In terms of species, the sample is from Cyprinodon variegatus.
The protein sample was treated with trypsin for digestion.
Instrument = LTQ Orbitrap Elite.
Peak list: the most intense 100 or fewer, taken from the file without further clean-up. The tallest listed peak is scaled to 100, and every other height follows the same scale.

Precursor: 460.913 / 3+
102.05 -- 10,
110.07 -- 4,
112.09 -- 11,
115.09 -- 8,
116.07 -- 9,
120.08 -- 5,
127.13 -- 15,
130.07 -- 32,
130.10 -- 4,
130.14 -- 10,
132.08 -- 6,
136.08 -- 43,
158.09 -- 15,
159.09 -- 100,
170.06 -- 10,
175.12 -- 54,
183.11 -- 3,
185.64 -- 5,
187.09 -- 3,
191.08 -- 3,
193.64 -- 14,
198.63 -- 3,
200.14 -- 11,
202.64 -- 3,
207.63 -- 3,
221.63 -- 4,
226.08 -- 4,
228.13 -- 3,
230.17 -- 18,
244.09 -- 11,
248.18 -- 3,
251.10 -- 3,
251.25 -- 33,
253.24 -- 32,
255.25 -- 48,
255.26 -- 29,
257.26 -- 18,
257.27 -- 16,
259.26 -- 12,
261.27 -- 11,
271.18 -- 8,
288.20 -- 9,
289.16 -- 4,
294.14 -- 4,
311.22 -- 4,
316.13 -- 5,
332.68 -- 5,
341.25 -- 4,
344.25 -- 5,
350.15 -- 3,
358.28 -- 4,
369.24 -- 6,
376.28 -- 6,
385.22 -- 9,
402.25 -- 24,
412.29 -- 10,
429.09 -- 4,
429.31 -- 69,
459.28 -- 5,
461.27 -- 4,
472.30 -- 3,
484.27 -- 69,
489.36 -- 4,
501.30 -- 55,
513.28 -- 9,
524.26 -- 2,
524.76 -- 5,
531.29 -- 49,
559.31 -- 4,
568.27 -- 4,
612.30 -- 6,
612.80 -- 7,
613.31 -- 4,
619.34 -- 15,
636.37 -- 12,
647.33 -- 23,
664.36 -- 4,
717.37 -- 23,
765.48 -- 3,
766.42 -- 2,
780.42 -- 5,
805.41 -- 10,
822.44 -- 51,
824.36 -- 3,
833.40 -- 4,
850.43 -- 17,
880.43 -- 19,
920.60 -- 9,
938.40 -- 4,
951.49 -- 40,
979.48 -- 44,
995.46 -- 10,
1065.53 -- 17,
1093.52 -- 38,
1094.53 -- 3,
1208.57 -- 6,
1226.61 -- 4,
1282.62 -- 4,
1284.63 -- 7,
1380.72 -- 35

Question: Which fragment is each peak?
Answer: immonium E (102.05) | immonium R-NH3 (112.09) | reporter ion (127.13) | reporter ion (130.14) | immonium Y (136.08) | y1-NH3 (158.09) | immonium W (159.09) | y1 (175.12) | b1^2 (193.64) | int(NI-CO) (200.14) | int(EN-H2O) (226.08) | int(NI) (228.13) | tag ion (230.17) | int(EN) (244.09) | y2-NH3 (271.18) | y2 (288.20) | int(WE) (316.13) | b3^2 (332.68) | int(YW) (350.15) | a1 (358.28) | y3-NH3 (385.22) | y3 (402.25) | b2-NH3 (484.27) | b2 (501.30) | y4-H2O (513.28) | y4 (531.29) | a3 (636.37) | b3-NH3 (647.33) | b3 (664.36) | y5 (717.37) | a4 (822.44) | b4 (850.43) | y6 (880.43) | a5 (951.49) | b5 (979.48) | y7 (995.46) | a6 (1065.53) | b6 (1093.52) | b6 isotope (1094.53) | precursor (1380.72)

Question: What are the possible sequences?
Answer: (tmt)-RDYWENIR
Match confidence: 99%

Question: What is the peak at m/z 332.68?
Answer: m/z 332.68: b3^2, the first 3 residues (RDY), charge 2+.

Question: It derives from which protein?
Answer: Betaine--homocysteine S-methyltransferase 1-like (A0A3Q2CUE2), residues 342 to 349 (other genes whose proteins hold it: 2).

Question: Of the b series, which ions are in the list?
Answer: b1, b2, b3, b4, b5 and b6.

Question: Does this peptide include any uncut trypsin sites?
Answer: The sequence shows 1: after R1.